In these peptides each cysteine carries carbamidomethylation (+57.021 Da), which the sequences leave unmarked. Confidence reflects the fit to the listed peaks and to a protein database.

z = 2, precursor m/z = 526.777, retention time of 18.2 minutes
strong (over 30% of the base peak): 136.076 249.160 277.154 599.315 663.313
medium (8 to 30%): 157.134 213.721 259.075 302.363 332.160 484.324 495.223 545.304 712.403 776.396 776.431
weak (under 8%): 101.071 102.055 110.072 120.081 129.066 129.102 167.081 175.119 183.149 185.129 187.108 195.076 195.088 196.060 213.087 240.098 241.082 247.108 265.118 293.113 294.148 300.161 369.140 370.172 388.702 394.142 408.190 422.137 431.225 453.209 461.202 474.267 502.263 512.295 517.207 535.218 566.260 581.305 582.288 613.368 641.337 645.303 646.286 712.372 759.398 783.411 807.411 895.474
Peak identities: {"y2 +M[Oxidation]K": 294.148, "y3 +N": 408.190, "y4 +S": 495.223, "y5 +A": 566.260, "y6 +P": 663.313, "y6^2": 332.160, "y7 +I": 776.396, "y7^2": 388.702, "b2 +LY": 277.154, "b7": 759.398, "y1-H2O": 129.102, "y4-CH4SO": 431.225, "y5-CH4SO": 502.263, "y6-CH4SO": 599.315, "y6-H2O": 645.303, "y6-NH3": 646.286, "y6-CH4SO^2": 300.161, "y7-CH4SO": 712.403, "a2": 249.160, "internal PASN": 370.172, "internal PASNM[Oxidation]": 517.207, "immonium Y": 136.076}
Rank 1: LYIPASNM[Oxidation]K
Estimated confidence: 0.99
Other possibilities: none close
Mods: oxidation on M8
Calculated monoisotopic mass: 1051.5372 Da
From protein: D-alanyl-D-alanine carboxypeptidase (dacB, A0A128MI71)
Position in protein: 61-69
Neutral mass: 1051.539 Da
Order not fixed by the main ion series: L1-Y2, M8-K9

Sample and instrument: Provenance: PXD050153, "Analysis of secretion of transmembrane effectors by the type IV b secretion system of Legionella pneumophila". In terms of species, the sample is from Legionella pneumophila. Sucrose gradient membrane fractionation into 12 fractions, optional 8 M urea extraction, SDS-PAGE, in-gel trypsin/chymotrypsin digestion; Easy-nLC 1200 reversed phase 57 or 87 min gradient, Q Exactive HF data-dependent HCD. Cleavage enzyme: trypsin. The data were collected using HCD fragmentation.